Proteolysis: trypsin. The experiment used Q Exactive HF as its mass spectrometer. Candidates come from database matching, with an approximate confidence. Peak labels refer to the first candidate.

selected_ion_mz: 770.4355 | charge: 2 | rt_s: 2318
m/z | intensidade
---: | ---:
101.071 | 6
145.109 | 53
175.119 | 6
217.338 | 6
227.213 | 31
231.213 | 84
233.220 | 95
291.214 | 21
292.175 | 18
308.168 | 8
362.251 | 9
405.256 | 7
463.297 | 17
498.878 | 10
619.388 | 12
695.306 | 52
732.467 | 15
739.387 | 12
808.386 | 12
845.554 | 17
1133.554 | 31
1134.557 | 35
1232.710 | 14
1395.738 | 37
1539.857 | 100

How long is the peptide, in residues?
The peptide has 12 residues.

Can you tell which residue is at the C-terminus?
K (lysine).

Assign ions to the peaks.
y1 +K[iTRAQ4plex] 291.214
y2 +A 362.251
y3 +T 463.297
y5 +GV 619.388
y6 +L 732.467
y7 +L 845.554
y11 1232.710
b1 +[iTRAQ4plex]-Y 308.168
b5 695.306
b6 +L 808.386
precursor 1539.857
whole tag 145.109

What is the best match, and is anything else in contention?
[iTRAQ4plex]-YTGNDLLGVTAK[iTRAQ4plex] - 99%

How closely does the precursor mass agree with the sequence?
Referenced to the computed m/z of 770.4347, the error is +1.1 ppm.

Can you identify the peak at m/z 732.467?
The signal at m/z 732.467 corresponds to y6, namely the last 6 residues (LGVTAK), charge 1+.